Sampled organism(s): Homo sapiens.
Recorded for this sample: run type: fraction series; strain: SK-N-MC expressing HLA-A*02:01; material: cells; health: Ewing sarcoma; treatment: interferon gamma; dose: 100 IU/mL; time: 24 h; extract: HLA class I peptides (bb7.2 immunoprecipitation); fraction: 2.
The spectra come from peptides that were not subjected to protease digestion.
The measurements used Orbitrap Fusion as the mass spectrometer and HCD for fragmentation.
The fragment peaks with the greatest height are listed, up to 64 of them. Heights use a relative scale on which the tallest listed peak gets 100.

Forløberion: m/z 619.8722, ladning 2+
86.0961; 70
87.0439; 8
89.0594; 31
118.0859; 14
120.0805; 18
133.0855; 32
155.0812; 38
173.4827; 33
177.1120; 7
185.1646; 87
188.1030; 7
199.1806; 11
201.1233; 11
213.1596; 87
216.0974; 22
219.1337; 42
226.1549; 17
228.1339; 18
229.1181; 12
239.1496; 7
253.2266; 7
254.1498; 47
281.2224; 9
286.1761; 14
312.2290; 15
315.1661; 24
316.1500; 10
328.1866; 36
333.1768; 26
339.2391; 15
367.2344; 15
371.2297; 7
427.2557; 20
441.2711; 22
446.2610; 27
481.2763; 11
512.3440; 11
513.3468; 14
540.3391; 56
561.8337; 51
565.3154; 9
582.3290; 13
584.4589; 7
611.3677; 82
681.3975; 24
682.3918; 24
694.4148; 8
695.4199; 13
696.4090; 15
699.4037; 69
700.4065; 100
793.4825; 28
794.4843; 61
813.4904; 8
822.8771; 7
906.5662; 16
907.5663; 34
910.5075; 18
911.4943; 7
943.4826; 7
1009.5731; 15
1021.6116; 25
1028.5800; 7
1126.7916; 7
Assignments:
* 118.0859 = y1
* 219.1337 = y2
* 333.1768 = y3
* 446.2610 = y4
* 699.4037 = y7
* 213.1596 = b2
* 312.2290 = b3
* 427.2557 = b4
* 540.3391 = b5
* 694.4148 = b7
* 793.4825 = b8
* 906.5662 = b9
* 201.1233 = y2-H2O
* 315.1661 = y3-H2O
* 316.1500 = y3-NH3
* 681.3975 = y7-H2O
* 794.4843 = y8-H2O
* 185.1646 = a2
* 512.3440 = a5
* 155.0812 = internal-PG
* 188.1030 = internal-NT-CO
* 216.0974 = internal-NT
* 228.1339 = internal-IN
* 229.1181 = internal-DL
* 254.1498 = internal-PGV
* 328.1866 = internal-LVD
* 367.2344 = internal-LPGV
* 441.2711 = internal-LVDL
* 481.2763 = internal-PGVIN
* 582.3290 = internal-PGVINT
* 86.0961 = imm(L/I)
Match: VLVDLPGVINTV
Confidence: 99%
Modifications: none | Formula: C57H99N13O17 | Precursor mass error: +1.3 ppm | Explained intensity: 59% | Bond coverage: 9 of 11 | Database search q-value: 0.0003 | Precursor neutral mass: 1237.730 Da